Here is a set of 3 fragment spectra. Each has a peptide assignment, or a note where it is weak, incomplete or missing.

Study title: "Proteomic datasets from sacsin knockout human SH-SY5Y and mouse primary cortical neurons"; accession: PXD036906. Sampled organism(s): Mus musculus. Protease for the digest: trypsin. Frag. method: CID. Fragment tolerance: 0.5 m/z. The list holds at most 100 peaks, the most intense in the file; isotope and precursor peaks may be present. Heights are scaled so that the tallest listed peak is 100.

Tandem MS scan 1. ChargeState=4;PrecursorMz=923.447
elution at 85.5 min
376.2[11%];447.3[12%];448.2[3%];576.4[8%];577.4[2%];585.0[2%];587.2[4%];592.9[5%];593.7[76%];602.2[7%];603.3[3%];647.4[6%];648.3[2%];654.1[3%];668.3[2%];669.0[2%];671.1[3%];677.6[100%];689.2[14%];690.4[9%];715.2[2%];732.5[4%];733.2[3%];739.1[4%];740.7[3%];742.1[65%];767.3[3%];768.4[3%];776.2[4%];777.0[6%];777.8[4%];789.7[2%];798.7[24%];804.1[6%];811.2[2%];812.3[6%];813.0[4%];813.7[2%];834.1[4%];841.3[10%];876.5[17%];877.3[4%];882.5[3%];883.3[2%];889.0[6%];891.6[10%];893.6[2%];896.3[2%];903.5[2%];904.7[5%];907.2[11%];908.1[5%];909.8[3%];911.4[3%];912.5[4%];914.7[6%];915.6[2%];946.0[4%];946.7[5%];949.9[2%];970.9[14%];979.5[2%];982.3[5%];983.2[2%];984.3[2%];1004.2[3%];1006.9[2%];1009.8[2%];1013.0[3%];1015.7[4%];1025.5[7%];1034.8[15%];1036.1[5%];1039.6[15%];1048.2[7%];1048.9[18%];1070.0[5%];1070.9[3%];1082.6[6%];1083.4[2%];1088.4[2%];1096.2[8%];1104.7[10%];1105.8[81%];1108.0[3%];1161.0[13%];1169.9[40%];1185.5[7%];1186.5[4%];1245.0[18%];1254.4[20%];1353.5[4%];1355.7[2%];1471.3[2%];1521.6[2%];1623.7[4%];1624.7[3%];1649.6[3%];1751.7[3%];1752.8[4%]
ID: (+229.16)-GEGESPPVN(-17.03)GTDEAAGATGDAIEPAPPSQEAEAK(+229.16)
ID confidence: 35%
What each peak is: 376.2 y1, 447.3 y2, 576.4 y3, 647.4 y4, 1185.5 y9, 593.7 y9 2+, 1353.5 y11, 677.6 y11 2+, 742.1 y12 2+, 798.7 y13 2+, 891.6 y15 2+, 970.9 y17 2+, 1034.8 y19 2+, 1070.0 y20 2+, 1105.8 y21 2+, 602.2 b4, 689.2 b5, 982.3 b8, 1623.7 b15, 1751.7 b17, 876.5 b17 2+, 1048.9 b21 2+, 1039.6 b21-H2O 2+, 1169.9 y22 2+ or b23 2+, 1245.0 b25-H2O 2+ or b25-NH3 2+, 448.2 y2 13C, 577.4 y3 13C, 603.3 b4 13C, 648.3 y4 13C, 983.2 b8 13C, 1186.5 y9 13C, 1624.7 b15 13C, 1752.8 b17 13C

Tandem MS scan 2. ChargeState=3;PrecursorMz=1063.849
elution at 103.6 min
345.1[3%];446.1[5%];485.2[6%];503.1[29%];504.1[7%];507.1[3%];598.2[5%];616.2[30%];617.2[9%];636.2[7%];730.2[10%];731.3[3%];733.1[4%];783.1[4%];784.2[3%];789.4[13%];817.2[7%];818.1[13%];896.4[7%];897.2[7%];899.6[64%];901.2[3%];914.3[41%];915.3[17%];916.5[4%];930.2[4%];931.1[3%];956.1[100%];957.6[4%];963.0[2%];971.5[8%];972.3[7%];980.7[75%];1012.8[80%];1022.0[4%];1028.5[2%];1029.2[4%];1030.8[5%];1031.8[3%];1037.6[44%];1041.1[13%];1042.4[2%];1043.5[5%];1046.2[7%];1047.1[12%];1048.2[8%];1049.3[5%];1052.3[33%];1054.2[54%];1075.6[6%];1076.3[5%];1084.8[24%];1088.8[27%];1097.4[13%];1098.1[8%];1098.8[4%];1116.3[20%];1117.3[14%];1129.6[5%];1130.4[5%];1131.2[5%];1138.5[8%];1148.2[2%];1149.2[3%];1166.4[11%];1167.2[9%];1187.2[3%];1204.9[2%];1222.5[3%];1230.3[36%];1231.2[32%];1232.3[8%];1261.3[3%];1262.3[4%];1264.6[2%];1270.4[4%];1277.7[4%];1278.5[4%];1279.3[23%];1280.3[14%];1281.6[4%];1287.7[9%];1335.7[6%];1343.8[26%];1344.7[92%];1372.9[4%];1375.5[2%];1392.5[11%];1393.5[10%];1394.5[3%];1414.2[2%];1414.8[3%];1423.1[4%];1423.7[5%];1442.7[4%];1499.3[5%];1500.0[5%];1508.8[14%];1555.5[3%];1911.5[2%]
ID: (+229.16)-NYEFM(+15.99)WNPHLGYILTC(+47.98)PSNLGTGLR
ID confidence: 90%
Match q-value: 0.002; Source protein: Creatine kinase B-type (Ckb, Q04447)
What each peak is: 345.1 y3, 446.1 y4, 503.1 y5, 616.2 y6, 730.2 y7, 817.2 y8, 914.3 y9, 1166.4 y11, 1392.5 y13, 1555.5 y14, 980.7 y18 2+, 1037.6 y19 2+, 507.1 b2, 636.2 b3, 783.1 b4, 930.2 b5, 1116.3 b6, 1230.3 b7, 789.4 b10 2+, 818.1 b11 2+, 899.6 b12 2+, 956.1 b13 2+, 1012.8 b14 2+, 1138.5 b16 2+, 1287.7 b19 2+, 1343.8 b20 2+, 1423.1 b22 2+, 598.2 y6-H2O, 896.4 y9-H2O, 1375.5 y13-NH3, 504.1 y5 13C, 617.2 y6 13C, 731.3 y7 13C, 784.2 b4 13C, 915.3 y9 13C, 931.1 b5 13C, 1117.3 b6 13C, 1167.2 y11 13C, 1231.2 b7 13C, 1393.5 y13 13C

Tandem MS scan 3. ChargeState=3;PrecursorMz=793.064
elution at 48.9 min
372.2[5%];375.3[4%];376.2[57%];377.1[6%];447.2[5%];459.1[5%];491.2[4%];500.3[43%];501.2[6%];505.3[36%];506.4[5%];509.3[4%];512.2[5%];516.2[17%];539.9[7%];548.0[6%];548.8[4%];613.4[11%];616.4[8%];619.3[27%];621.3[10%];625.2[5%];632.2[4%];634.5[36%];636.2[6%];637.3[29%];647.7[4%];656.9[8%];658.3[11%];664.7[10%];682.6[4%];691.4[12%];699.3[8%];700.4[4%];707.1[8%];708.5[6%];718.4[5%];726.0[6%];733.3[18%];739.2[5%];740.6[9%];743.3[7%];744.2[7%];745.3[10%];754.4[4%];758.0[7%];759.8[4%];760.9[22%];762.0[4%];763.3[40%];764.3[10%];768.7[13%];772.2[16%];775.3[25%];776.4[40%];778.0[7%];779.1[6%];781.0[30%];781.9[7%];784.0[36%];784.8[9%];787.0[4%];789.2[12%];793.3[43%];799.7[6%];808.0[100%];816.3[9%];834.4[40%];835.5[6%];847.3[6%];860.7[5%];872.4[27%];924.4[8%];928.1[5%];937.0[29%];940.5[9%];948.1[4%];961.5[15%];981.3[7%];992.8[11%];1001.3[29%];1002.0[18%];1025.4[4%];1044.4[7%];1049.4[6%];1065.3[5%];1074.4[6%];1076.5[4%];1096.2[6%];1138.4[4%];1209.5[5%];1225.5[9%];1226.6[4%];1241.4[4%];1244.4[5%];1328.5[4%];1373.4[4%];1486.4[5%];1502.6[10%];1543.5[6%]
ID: (+229.16)-AAQP(+15.99)PTETAESSQAEEEK(+229.16)
ID confidence: 35%
Not ruled out: (+229.16)-AAQPP(+15.99)TETAESSQAEEEK(+229.16) - 15%
What each peak is (first sequence): 376.2 y1, 505.3 y2, 634.5 y3, 763.3 y4, 784.0 y12 2+, 372.2 b2, 500.3 b3, 613.4 b4, 940.5 b7, 621.3 b10 2+, 664.7 b11 2+, 708.5 b12 2+, 772.2 b13 2+, 808.0 b14 2+, 872.4 b15 2+, 937.0 b16 2+, 1001.3 b17 2+, 616.4 y3-H2O, 745.3 y4-H2O, 699.3 b12-H2O 2+, 775.3 y12-NH3 2+ or y12-H2O 2+, 834.4 y5 or y13 2+, 377.1 y1 13C, 501.2 b3 13C, 506.4 y2 13C, 764.3 y4 13C